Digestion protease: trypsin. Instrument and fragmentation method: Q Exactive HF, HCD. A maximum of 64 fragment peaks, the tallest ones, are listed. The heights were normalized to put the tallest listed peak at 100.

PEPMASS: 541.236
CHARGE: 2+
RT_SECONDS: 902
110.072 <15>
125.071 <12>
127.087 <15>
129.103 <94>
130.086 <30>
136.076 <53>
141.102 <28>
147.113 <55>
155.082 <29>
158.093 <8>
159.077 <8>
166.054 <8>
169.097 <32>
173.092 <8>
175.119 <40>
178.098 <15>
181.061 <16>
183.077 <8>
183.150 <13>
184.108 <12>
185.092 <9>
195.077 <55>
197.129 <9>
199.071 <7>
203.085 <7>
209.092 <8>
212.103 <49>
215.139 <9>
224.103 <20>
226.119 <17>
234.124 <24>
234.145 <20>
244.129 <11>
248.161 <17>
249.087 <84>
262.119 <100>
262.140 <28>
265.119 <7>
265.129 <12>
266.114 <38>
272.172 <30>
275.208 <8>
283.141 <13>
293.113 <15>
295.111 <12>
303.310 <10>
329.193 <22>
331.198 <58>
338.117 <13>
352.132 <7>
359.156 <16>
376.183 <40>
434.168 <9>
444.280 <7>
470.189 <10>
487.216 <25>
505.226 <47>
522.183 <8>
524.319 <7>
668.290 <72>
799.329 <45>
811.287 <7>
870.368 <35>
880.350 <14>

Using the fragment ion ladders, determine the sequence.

The precursor has m/z 541.236 and charge 2+, which gives a neutral mass of 1080.457 Da.

y-ion series, C-terminus onward, starting at 19.018 (water plus a proton):
y1 147.113: +128.095 = K
y2 262.140: +115.027 = D
y3 376.183: +114.043 = N
y4 505.226: +129.043 = E
y5 668.290: +163.064 = Y
y6 799.329: +131.039 = M
y7 870.368: +71.039 = A
Spacing between the final y ion and MH+: 211.10 = a mass that would fit N + P

b ions, from the N-terminus, starting at a proton (1.007):
b2 212.103: +211.096 = a mass that would fit N + P
b3 283.141: +71.038 = A

Combined: <gap 211.096>AMYENDK. These steps give only the mass of each gap.

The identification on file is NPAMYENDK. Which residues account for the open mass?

NP accounts for the 211.096 gap (calc. 211.096).
Peptide mass: 1080.455 Da (calculated).

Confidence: confident, 99%
Annotation:
129.103	y1-H2O
668.290	y5
195.077	b2-NH3
147.113	y1
136.076	imm(Y)
212.103	b2
505.226	y4
799.329	y6
376.183	y3
266.114	b3-NH3
870.368	y7
169.097	int. PA
130.086	y1-NH3
262.140	y2
141.102	int. PA-CO
487.216	y4-H2O
359.156	y3-NH3
293.113	int. YE
283.141	b3
184.108	a2
265.129	b3-H2O
295.111	int. MY
244.129	y2-H2O
522.183	int. YEND
203.085	int. AM
265.119	int. YE-CO